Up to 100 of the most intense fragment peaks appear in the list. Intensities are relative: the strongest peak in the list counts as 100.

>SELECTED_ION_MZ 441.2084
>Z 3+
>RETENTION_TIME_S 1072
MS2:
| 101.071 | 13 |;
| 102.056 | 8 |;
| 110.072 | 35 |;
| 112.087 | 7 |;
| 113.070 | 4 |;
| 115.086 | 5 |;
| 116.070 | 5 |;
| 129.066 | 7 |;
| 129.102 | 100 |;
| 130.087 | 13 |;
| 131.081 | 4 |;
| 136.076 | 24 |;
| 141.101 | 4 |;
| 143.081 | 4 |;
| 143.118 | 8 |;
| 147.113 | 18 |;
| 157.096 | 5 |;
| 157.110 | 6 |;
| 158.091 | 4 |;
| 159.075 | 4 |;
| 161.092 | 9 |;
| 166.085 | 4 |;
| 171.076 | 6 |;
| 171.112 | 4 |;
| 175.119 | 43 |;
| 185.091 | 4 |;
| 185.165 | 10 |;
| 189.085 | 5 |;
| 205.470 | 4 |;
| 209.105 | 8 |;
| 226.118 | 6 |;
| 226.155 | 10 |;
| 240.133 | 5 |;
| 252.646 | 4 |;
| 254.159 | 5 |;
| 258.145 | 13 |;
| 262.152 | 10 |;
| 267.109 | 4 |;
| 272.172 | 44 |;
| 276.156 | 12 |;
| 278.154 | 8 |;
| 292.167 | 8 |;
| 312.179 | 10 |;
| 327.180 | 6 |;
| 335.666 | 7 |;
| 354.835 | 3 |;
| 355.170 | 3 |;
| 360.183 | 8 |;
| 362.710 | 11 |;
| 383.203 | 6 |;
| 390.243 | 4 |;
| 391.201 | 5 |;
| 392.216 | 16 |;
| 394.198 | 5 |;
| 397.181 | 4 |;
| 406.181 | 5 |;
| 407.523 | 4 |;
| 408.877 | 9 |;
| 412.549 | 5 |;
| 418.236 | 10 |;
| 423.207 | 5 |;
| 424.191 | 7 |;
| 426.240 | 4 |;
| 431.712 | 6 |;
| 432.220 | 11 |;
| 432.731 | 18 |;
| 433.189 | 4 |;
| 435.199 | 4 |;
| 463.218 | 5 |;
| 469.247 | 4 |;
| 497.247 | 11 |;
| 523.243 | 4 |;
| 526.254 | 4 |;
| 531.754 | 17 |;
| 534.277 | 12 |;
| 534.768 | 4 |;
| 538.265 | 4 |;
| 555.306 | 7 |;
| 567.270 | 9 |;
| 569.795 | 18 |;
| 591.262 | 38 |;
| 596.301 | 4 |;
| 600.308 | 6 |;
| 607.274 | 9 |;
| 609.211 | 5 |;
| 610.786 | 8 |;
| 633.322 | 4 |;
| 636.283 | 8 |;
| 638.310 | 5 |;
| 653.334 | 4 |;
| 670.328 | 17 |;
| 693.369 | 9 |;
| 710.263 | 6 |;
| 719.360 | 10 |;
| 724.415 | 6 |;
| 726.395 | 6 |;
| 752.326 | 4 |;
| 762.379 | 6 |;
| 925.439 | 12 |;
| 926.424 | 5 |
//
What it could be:
  TSAHYEENKSR	very strong, 99%
Mods: none
Elemental formula: C54H84N18O21
Monoisotopic mass: 1320.6058 Da
Precursor mass error: -1.9 ppm
Share of listed intensity explained: 26%
Bonds covered: 10 of 10
Observed mass: 1320.603 Da
Explained peaks:
mz,ion
175.119,y1
262.152,y2
390.243,y3
252.646,y4(2+)
633.322,y5
762.379,y6
925.439,y7
463.218,y7(2+)
531.754,y8(2+)
354.835,y8(3+)
567.270,y9(2+)
610.786,y10(2+)
189.085,b2
397.181,b4
157.110,y1-H2O
158.091,y1-NH3
523.243,y8-NH3(2+)
171.076,b2-H2O
161.092,a2
435.199,parent-H2O(3+)
102.056,immonium E
110.072,immonium H
112.087,immonium R-NH3
136.076,immonium Y
355.170,y8(3+) 13C

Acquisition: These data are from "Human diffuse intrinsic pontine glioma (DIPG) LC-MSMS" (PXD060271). organism=Homo sapiens. Conditions of this sample: material: cells; extract: anti-Flag immunoprecipitation. Digest: trypsin. Acquisition: HCD on Q Exactive HF.